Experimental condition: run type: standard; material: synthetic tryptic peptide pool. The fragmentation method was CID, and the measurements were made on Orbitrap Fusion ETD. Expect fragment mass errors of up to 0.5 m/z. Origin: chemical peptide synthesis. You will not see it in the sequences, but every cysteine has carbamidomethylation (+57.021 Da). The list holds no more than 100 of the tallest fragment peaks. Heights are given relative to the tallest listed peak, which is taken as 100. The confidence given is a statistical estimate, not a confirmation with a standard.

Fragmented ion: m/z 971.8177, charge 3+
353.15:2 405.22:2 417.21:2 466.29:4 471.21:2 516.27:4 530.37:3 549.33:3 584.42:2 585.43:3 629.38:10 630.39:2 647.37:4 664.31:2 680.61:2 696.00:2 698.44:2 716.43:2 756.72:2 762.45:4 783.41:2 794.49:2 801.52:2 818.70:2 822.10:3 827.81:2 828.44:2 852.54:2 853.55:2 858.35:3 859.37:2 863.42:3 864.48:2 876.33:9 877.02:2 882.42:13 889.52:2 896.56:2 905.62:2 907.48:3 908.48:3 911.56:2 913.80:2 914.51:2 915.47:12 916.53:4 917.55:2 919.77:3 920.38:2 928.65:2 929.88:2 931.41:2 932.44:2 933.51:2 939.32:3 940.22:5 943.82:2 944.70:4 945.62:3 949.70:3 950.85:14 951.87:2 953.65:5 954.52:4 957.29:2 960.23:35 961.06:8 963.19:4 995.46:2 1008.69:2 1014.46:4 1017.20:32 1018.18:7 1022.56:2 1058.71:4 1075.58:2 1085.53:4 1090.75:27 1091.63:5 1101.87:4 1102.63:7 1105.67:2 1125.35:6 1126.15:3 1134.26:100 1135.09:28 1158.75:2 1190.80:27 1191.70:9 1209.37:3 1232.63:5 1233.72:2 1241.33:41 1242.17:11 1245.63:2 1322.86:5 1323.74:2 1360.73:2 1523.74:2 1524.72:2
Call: VGLYTISM[Oxidation]NPANIYQFAVGGHDQFVR (confidence 99%)
Elemental formula: C132H197N35O38S | Intensity explained: 63% | Cleavages seen: 17 of 25 | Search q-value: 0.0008
Identified fragments: 516.27 b5-H2O, 549.33 y4, 629.38 b6-H2O, 630.39 b6-H2O isotope, 664.31 y5, 716.43 b7-H2O, 762.45 y13²⁺, 801.52 y6, 858.35 y7, 859.37 y7 isotope, 863.42 b8-H2O, 864.48 b8-H2O isotope, 876.33 y15²⁺ or y23-H2O³⁺, 882.42 y23³⁺, 915.47 y8, 916.53 y8 isotope, 950.85 b17²⁺ or y17-H2O²⁺, 960.23 y17²⁺, 995.46 b9, 1014.46 y9, 1017.20 y18²⁺, 1085.53 y10, 1090.75 y19²⁺, 1134.26 y20²⁺, 1190.80 y21²⁺, 1232.63 y11, 1233.72 y11 isotope, 1241.33 y22²⁺, 1322.86 y23²⁺, 1360.73 y12, 1523.74 y13, 1524.72 y13 isotope